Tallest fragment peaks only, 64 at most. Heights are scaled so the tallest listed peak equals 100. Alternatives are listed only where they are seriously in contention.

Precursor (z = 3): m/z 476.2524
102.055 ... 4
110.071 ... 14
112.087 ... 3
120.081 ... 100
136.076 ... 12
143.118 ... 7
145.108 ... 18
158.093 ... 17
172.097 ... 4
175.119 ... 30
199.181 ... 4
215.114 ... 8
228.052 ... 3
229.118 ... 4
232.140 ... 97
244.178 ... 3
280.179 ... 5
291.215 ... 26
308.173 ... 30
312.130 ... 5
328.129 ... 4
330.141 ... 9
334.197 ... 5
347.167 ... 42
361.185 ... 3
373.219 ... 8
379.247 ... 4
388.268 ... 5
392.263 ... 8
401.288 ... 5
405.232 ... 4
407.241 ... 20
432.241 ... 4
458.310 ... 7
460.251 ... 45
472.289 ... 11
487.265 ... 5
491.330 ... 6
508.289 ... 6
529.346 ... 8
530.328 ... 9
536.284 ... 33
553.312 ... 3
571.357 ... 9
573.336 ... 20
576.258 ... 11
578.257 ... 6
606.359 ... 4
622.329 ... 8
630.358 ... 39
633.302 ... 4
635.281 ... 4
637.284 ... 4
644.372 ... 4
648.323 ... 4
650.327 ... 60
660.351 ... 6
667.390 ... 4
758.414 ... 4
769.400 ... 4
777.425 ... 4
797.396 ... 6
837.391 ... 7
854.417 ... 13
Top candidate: [iTRAQ4plex]-YVENFGLIDGR, 99%
Modified residues: an iTRAQ 4-plex tag on the N-terminus; Molecular formula: C62[13C]3H99N16[15N]O19; Calculated monoisotopic mass: 1425.7374 Da; Error: -1.4 ppm; Share of listed intensity explained: 75%; Bonds covered: 10 of 10; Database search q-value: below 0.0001; Protein's organism: Mus musculus; Neutral mass: 1425.735 Da; Order not shown by the fragments: none
Peak assignments: 102.06 -> imm. E; 112.09 -> imm. R-NH3; 120.08 -> imm. F; 136.08 -> imm. Y; 145.11 -> cleaved tag; 158.09 -> y1-NH3; 175.12 -> y1; 215.11 -> y2-NH3; 229.12 -> int VE; 232.14 -> y2; 280.18 -> a1; 308.17 -> b1; 330.14 -> y3-NH3; 347.17 -> y3; 379.25 -> a2; 407.24 -> b2; 460.25 -> y4; 508.29 -> a3; 536.28 -> b3; 573.34 -> y5; 622.33 -> a4; 630.36 -> y6; 633.30 -> b4-NH3; 650.33 -> b4; 769.40 -> a5; 777.43 -> y7; 797.40 -> b5; 837.39 -> b6-NH3; 854.42 -> b6

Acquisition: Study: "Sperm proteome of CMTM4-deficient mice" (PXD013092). The sample was taken from Mus musculus. The sample: material: sperm; itraq mix: Cmtm4 knockout and wild type. Digested with trypsin. Acquired on Q Exactive.